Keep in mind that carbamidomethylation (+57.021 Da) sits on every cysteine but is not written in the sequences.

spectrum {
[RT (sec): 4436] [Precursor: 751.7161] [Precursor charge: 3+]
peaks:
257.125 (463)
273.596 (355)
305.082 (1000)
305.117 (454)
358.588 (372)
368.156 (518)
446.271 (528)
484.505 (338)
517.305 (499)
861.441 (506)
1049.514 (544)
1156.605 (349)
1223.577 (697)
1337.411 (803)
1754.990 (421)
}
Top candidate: EAGQAILSFLSSSTENTAGLTR
Conf.: 0.60
Competing matches: anything else (0.40)
Measured neutral mass: 2252.126 Da
Assigned peaks:
446.27: y4
517.31: y5
861.44: y8
1049.51: y10
1223.58: y12
368.16: b4-H2O

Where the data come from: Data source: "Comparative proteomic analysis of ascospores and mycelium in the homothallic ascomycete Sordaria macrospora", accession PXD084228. Biological source: Sordaria macrospora. The study compares the proteomes of wild-type Sordaria macrospora sexual spores (ascospores) and vegetative mycelium to understand spore stress resistance. Three biological replicates per stage were analysed by label-free quantitative LC-MS after gel fractionation of each sample. Sample conditions: genotype: wild type; medium: SWG medium. The protease here was trypsin. Spectra from Q Exactive HF, fragmentation method HCD.